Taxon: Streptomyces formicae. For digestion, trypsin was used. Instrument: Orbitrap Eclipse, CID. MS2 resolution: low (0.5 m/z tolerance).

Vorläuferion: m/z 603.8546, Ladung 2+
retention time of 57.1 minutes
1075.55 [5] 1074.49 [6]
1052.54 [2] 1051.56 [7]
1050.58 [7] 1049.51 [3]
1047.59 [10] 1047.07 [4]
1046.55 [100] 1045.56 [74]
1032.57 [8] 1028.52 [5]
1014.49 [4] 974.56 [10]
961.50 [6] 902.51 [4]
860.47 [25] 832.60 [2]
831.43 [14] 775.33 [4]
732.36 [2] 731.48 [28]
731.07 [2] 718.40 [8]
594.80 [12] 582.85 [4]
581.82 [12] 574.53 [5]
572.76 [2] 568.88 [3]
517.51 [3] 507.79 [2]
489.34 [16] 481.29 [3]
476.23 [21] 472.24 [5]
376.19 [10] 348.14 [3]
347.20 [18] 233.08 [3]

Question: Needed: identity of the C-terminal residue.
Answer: Arginine, i.e. R.

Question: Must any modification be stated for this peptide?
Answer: Yes, namely a TMTpro tag on the N-terminus.

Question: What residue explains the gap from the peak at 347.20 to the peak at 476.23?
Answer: Measured gap 129.03 versus residue mass 129.04: a match to glutamate (E).

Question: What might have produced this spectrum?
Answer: [TMTpro]-ALIEETAR (prob. 99%)

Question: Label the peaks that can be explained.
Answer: 347.20 (y3), 376.19 (b1), 476.23 (y4), 489.34 (b2), 574.53 (a3), 594.80 (precursor-H2O(2+)), 718.40 (y6), 731.48 (b4), 732.36 (b4 isotope), 831.43 (y7), 832.60 (y7 isotope), 860.47 (b5), 961.50 (b6), 1014.49 (b7-H2O), 1032.57 (b7)

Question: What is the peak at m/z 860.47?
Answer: m/z 860.47, ion b5, the first 5 residues (ALIEE), charge 1+.

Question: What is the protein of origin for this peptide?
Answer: Putative peptidase (KY5_7738, A0A291QML6), residues 148 to 155.